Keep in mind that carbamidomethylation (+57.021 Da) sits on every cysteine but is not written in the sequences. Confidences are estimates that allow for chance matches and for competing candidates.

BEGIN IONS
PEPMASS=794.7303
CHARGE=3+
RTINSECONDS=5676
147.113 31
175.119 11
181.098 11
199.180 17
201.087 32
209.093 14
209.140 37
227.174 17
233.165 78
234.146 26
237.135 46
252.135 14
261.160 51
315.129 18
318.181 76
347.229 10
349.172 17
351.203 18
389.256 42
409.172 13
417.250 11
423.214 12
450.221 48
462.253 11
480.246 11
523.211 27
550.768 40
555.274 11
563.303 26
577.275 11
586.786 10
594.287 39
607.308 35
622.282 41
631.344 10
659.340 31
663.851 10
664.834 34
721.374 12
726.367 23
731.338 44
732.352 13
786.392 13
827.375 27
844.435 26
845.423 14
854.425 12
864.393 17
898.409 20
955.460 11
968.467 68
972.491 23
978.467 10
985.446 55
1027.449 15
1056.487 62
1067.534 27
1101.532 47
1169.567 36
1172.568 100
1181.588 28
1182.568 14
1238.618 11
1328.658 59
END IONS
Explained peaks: y1+ +K at 147.113, y3+ +TV at 347.229, y4+ +D at 462.253, y7+ +SYD at 827.375, y8+ +A at 898.409, y9+ +S at 985.446, y10+ +A at 1056.487, y11+ +L at 1169.567, b2+ +HV at 237.135, b5+ +VWH at 659.340, b9++ at 550.768, b10++ +L at 607.308, b11++ +L at 663.851, a2+ at 209.140, a5+ at 631.344, internal-SASY at 409.172, internal-VWH at 423.214, internal-PSQEL at 555.274
Candidates, best first: {"HVVWHPSQELLASASYDDTVK": "secure"}
Formula: C107H160N28O34
Calculated mass: 2381.1652 Da
Mass error: +1.6 ppm
Bond coverage: 11 of 20
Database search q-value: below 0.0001
Neutral mass: 2381.169 Da

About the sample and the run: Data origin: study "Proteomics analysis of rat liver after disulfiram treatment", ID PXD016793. The specimen is from Rattus norvegicus. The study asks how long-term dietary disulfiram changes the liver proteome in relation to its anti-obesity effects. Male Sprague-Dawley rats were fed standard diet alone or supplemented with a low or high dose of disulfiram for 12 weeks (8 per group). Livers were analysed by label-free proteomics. Recorded for this sample: strain: Sprague-Dawley; material: liver; treatment: none (standard diet alone); dose: 0 mg/kg body weight; medium: standard diet; time: 12 weeks. Digestion of the proteins employed trypsin. How were the spectra acquired? On Q Exactive, using HCD.